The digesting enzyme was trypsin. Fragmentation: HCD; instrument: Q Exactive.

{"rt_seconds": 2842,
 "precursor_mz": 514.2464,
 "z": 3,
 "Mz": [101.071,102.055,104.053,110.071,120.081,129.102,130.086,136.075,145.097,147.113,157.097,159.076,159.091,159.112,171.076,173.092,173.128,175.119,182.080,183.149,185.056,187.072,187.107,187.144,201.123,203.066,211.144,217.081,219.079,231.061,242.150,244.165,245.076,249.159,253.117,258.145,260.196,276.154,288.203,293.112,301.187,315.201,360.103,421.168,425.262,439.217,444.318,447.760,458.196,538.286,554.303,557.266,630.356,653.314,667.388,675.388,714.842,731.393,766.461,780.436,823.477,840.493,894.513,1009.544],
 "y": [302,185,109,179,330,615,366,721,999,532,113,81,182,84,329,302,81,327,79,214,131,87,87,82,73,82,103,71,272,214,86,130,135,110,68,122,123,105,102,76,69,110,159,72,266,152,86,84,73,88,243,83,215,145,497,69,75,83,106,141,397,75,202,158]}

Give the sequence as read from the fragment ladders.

The precursor's neutral mass is 1539.717 Da, given m/z 514.2464 and charge 3+.

y ladder, starting at 19.018 for water plus a proton, read from the C-terminus:
y1 175.119: +156.101 = R
y2 288.203: +113.084 = L/I
y3 425.262: +137.059 = H
y4 554.303: +129.041 = E
y5 667.388: +113.085 = L/I
y6 766.461: +99.073 = V
y7 823.477: +57.016 = G
y8 894.513: +71.036 = A
y9 1009.544: +115.031 = D
Step from the final y ion to the whole peptide (MH+): 531.18 = a gap (residues unknown)

Combined: (531.18 Da)DAGVLEHLR. These steps give only the mass of each gap. Read L as L or I.

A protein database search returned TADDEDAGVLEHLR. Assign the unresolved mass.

Gap 531.18 -> TADDE (531.181)
Whole peptide: calculated 1539.717 Da, measured 1539.717.

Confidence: almost certain
Interpreted peaks: 175.119 is y(1), 288.203 is y(2), 425.262 is y(3), 554.303 is y(4), 667.388 is y(5), 766.461 is y(6), 823.477 is y(7), 894.513 is y(8), 447.760 is y(8)++, 1009.544 is y(9), 173.092 is b(2), 145.097 is a(2), 360.103 is int DDE, 102.055 is imm. E, 110.071 is imm. H